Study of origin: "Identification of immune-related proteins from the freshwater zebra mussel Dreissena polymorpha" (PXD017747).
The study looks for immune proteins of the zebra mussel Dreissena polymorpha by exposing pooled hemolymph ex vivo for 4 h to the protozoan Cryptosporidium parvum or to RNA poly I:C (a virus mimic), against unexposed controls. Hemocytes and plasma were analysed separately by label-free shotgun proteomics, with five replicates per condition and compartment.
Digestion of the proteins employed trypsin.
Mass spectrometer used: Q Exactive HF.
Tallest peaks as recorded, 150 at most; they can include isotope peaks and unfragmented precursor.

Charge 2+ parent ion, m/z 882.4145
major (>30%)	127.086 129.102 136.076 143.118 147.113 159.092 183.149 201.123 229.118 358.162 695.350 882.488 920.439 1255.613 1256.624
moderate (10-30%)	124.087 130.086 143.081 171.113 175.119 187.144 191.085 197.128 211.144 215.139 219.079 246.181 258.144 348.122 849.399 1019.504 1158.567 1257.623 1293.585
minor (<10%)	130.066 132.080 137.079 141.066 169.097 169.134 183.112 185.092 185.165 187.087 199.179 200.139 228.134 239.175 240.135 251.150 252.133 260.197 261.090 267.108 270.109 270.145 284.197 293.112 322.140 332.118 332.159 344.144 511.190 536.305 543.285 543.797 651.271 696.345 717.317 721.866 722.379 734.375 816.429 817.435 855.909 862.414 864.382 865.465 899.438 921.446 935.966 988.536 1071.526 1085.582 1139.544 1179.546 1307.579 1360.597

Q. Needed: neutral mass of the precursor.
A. 1762.814 Da, obtained as 2 × (m/z − 1.00728).

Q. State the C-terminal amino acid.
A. Lysine (K)

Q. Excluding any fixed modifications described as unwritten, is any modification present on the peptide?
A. Yes, the following: carbamidomethylation on C6.

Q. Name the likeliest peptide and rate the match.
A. {"DLELNC[Carbamidomethyl]VADMDEVLK": "very strong, 99%"}

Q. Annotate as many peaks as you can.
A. 129.102 y1-H2O, 130.086 y1-NH3, 147.113 y1, 201.123 a2, 229.118 b2, 260.197 y2, 344.144 int. DEV, 358.162 b3, 734.375 y6, 849.399 y7, 920.439 y8, 921.446 y8 isotope, 1019.504 y9, 1179.546 y10, 1293.585 y11